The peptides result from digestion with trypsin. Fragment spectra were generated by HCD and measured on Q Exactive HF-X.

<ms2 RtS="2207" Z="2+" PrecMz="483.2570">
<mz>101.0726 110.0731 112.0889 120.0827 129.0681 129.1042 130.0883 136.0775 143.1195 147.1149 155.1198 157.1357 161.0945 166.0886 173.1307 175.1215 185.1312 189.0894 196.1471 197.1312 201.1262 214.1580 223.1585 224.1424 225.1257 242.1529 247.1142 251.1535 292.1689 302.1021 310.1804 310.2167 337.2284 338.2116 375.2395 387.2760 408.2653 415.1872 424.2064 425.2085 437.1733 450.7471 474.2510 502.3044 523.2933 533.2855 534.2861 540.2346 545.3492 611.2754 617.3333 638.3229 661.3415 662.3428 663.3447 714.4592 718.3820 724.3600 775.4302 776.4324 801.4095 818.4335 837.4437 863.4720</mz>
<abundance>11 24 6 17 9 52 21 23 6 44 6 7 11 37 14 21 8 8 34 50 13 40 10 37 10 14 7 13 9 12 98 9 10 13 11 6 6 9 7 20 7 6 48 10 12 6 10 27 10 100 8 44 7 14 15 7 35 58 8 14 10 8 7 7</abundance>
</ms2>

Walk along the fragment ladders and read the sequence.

The precursor at m/z 483.2570, charge 2+, has a neutral mass of 964.499 Da.

The y ladder begins at 19.018 (water plus a proton) and is read from the C-terminus:
y1 147.1149: +128.0971 = K
y2 310.1804: +163.0655 = Y
y3 425.2085: +115.0281 = D
y4 540.2346: +115.0261 = D
y5 611.2754: +71.0408 = A
y6 724.3600: +113.0846 = L/I
y7 837.4437: +113.0837 = L/I
Gap from the last y ion to MH+: 128.06 = Q

The peptide that matches is QLIADDYK, with a calculated mass of 964.487 Da. The mass differences alone cannot distinguish L from I.

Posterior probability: 99%
Interpreted peaks:
- y5, 611.2754
- y2, 310.1804
- y6, 724.3600
- y1-H2O, 129.1042
- parent-H2O++, 474.2510
- y1, 147.1149
- b6-H2O, 638.3229
- a2, 214.1580
- b2-H2O, 224.1424
- y4, 540.2346
- Y immonium, 136.0775
- y1-NH3, 130.0883
- y3, 425.2085
- b2, 242.1529
- b3-NH3, 338.2116
- ADD internal, 302.1021
- b5-H2O, 523.2933
- a1, 101.0726
- b2-NH3, 225.1257
- b3-H2O, 337.2284
- IADD internal, 415.1872
- y2-H2O, 292.1689
- IA internal, 185.1312
- IA-CO internal, 157.1357
- y7, 837.4437
- b4-H2O, 408.2653